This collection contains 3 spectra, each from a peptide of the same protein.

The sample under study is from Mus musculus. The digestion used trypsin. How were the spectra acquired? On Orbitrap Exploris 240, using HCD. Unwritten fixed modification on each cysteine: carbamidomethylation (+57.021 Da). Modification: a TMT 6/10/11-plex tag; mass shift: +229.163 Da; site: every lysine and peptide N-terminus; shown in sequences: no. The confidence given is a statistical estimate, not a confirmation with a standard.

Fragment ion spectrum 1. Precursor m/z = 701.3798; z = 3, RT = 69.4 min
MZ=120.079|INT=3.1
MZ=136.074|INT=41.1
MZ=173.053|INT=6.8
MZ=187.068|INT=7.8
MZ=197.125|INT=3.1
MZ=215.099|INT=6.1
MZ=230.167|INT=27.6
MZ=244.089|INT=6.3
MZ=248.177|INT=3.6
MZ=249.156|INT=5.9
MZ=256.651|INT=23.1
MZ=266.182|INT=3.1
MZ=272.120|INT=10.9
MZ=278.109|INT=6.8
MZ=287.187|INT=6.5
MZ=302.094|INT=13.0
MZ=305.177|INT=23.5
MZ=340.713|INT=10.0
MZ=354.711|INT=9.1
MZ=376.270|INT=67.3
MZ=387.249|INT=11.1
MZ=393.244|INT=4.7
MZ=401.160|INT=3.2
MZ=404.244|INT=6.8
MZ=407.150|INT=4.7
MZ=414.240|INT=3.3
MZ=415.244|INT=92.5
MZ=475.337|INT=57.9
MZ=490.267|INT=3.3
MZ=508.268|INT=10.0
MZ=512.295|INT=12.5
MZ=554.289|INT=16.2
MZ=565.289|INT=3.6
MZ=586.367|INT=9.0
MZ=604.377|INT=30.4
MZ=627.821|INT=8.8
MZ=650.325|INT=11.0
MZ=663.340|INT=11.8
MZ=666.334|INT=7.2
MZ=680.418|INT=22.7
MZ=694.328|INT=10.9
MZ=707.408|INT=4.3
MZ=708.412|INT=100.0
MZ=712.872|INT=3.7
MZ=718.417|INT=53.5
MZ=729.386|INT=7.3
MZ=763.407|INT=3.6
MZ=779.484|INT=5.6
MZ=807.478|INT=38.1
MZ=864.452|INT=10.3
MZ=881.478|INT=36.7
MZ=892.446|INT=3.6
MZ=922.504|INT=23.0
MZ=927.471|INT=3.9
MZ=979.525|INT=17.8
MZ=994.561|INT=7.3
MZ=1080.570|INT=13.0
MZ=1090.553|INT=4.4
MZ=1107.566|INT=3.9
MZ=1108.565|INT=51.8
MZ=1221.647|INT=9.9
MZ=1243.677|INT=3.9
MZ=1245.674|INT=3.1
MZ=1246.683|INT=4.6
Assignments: 376.27 y1; 475.34 y2; 604.38 y3; 718.42 y4; 881.48 y5; 994.56 y6; 287.19 b1; 415.24 b2; 512.30 b3; 708.41 b5; 807.48 b6; 922.50 b7; 979.53 b8; 1108.57 b9; 1221.65 b10; 586.37 y3-H2O; 864.45 y5-NH3; 1090.55 b9-H2O; 387.25 a2; 680.42 a5; 779.48 a6; 1080.57 a9; 173.05 internal DG; 187.07 internal GE; 197.13 internal PV; 215.10 internal VD; 244.09 internal NE; 272.12 internal VDG; 278.11 internal YN; 302.09 internal DGE; 393.24 internal PPVV; 401.16 internal VDGE; 407.15 internal YNE; 508.27 internal PPVVD; 565.29 internal PPVVDG; 136.07 imm. Y; 230.17 tag ion
Rank 1: GQPPVVDGELYNEVK, 99%

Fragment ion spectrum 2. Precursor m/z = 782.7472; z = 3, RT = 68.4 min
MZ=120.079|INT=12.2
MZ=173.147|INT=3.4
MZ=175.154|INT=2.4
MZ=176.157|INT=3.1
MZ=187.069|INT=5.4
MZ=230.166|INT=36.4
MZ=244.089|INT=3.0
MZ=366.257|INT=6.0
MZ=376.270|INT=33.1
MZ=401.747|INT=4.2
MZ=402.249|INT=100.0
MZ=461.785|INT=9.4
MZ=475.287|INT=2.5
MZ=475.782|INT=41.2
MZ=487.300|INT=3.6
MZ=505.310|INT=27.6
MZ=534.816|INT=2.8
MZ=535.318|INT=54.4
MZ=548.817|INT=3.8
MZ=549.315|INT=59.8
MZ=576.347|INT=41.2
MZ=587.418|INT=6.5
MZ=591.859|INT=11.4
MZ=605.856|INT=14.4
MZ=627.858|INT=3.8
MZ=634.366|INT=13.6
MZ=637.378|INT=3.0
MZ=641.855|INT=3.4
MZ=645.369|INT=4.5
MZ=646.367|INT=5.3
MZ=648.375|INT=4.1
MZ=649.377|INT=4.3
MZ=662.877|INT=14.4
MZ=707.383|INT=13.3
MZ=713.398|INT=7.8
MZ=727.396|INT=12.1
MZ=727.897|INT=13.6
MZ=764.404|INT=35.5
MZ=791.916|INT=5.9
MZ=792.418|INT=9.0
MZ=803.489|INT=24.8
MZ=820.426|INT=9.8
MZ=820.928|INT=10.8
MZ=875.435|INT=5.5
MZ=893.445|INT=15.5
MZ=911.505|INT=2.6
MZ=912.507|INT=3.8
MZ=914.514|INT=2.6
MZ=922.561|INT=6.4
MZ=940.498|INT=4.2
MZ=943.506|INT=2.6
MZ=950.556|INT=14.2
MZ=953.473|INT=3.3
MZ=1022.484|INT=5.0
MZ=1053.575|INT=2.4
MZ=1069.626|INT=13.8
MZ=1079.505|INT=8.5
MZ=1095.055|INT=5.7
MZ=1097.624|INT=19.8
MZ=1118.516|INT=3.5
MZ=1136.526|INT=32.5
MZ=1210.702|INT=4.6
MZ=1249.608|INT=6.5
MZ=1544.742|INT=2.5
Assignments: 376.27 y1; 505.31 y2; 576.35 y3; 707.38 y4; 764.40 y5; 893.45 y6; 1022.48 y7; 1079.51 y8; 1136.53 y9; 1249.61 y10; 587.42 b1; 803.49 b3; 402.25 b3++; 950.56 b4; 475.78 b4++; 1097.62 b5; 549.32 b5++; 1210.70 b6; 605.86 b6++; 634.37 b7++; 662.88 b8++; 727.40 b9++; 791.92 b10++; 820.43 b11++; 487.30 y2-H2O; 875.44 y6-H2O; 1118.52 y9-H2O; 922.56 a4; 1069.63 a5; 187.07 internal GE; 244.09 internal GGE; 120.08 imm. F; 230.17 tag ion; 727.90 b9++ iso1; 792.42 b10++ iso1; 820.93 b11++ iso1
Rank 1: KTDFFIGGEEGMAEK, 99%

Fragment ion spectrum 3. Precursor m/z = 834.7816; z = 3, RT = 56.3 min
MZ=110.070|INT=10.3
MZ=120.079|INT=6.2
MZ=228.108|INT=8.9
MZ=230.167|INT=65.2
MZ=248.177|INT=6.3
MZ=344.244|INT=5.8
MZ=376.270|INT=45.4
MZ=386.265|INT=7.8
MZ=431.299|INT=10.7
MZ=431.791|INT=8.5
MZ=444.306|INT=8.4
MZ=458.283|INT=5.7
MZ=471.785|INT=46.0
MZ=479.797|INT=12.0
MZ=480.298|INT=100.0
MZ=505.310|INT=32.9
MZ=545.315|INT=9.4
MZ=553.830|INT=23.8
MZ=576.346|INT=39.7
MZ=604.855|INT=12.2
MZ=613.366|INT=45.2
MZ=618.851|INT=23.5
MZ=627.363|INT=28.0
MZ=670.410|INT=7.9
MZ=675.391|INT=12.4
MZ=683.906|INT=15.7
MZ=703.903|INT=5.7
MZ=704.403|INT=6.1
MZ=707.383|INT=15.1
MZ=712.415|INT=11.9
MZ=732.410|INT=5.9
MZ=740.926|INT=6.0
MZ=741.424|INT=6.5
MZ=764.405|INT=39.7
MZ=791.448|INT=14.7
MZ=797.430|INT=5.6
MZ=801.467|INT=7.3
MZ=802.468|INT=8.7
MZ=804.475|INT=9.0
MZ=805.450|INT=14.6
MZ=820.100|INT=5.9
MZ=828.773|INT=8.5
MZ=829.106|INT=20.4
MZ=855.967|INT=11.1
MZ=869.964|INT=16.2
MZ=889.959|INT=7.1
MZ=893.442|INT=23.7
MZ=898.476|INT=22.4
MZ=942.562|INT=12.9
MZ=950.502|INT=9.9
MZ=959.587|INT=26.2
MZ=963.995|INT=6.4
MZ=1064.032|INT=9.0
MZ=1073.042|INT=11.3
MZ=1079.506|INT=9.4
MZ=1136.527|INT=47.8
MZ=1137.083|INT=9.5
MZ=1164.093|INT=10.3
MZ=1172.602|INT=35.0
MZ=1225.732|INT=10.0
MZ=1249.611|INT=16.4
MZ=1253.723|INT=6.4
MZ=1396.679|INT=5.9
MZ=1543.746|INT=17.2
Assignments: 376.27 y1; 505.31 y2; 576.35 y3; 707.38 y4; 764.41 y5; 893.44 y6; 1079.51 y8; 1136.53 y9; 1249.61 y10; 1396.68 y11; 1543.75 y12; 386.27 b1; 959.59 b4; 480.30 b4++; 553.83 b5++; 1253.72 b6; 627.36 b6++; 683.91 b7++; 712.42 b8++; 740.93 b9++; 805.45 b10++; 869.96 b11++; 898.48 b12++; 964.00 b13++; 1064.03 b15++; 942.56 b4-NH3; 471.79 b4-NH3++; 545.32 b5-NH3++; 618.85 b6-NH3++; 675.39 b7-NH3++; 703.90 b8-NH3++; 732.41 b9-NH3++; 889.96 b12-NH3++; 1225.73 a6; 828.77 precursor-H2O+++; 829.11 precursor-NH3+++; 120.08 imm. F; 230.17 tag ion; 704.40 b8-NH3++ iso1; 741.42 b9++ iso1
Rank 1: RKTDFFIGGEEGMAEK, 99%

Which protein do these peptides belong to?
Nuclear migration protein nudC (Nudc, O35685).

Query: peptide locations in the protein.
RKTDFFIGGEEGMAEK (38-53), KTDFFIGGEEGMAEK (39-53), GQPPVVDGELYNEVK (214-228).

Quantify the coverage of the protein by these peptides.
Of the 332 residues in the protein, the peptides cover 31, or 9%.